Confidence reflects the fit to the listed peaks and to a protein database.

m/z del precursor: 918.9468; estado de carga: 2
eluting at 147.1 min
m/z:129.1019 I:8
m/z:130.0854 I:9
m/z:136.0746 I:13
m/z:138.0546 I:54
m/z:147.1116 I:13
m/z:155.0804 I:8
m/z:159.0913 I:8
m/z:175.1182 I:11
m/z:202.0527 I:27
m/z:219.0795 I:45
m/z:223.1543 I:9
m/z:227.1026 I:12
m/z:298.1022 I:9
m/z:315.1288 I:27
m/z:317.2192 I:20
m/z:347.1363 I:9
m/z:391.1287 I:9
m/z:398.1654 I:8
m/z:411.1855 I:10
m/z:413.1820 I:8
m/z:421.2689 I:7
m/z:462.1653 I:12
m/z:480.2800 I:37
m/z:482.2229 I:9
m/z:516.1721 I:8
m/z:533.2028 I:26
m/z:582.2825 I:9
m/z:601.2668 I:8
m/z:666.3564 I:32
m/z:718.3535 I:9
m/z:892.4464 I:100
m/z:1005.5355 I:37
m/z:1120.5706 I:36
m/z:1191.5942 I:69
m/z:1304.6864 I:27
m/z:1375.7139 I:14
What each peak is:
| m/z | ion |
|---|---|
| 129.1019 | y1-H2O |
| 130.0854 | y1-NH3 |
| 136.0746 | immonium Y |
| 147.1116 | y1 |
| 155.0804 | b2-CH4SO |
| 159.0913 | immonium W |
| 219.0795 | b2 |
| 227.1026 | int. PE |
| 315.1288 | int. QDA |
| 317.2192 | y3 |
| 347.1363 | b3 |
| 391.1287 | int. M[Oxidation]QD |
| 398.1654 | b4-CH4SO |
| 413.1820 | int. PEW |
| 462.1653 | b4 |
| 480.2800 | y4 |
| 516.1721 | b5-NH3 |
| 533.2028 | b5 |
| 582.2825 | b6-CH4SO |
| 666.3564 | y5 |
| 892.4464 | y7 |
| 1005.5355 | y8 |
| 1120.5706 | y9 |
| 1191.5942 | y10 |
| 1304.6864 | y11 |
| 1375.7139 | y12 |
Call: AM[Oxidation]QDALADLPEWYGIK 99%
Mods: oxidation on M2
Monoisotopic mass: 1835.8764 Da
Bond coverage: 12 of 15
Protein match: Probable leucine--tRNA ligase, mitochondrial (Lars2, Q8VDC0)
Protein positions: 250-265
Measured neutral mass: 1835.879 Da
Stretches of unproven order: A1-M2, P10-E11, G14-I15

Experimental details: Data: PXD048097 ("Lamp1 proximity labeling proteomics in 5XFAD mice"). The sample was prepared from Mus musculus. Digestion of the proteins employed trypsin. These are HCD spectra acquired on Q Exactive.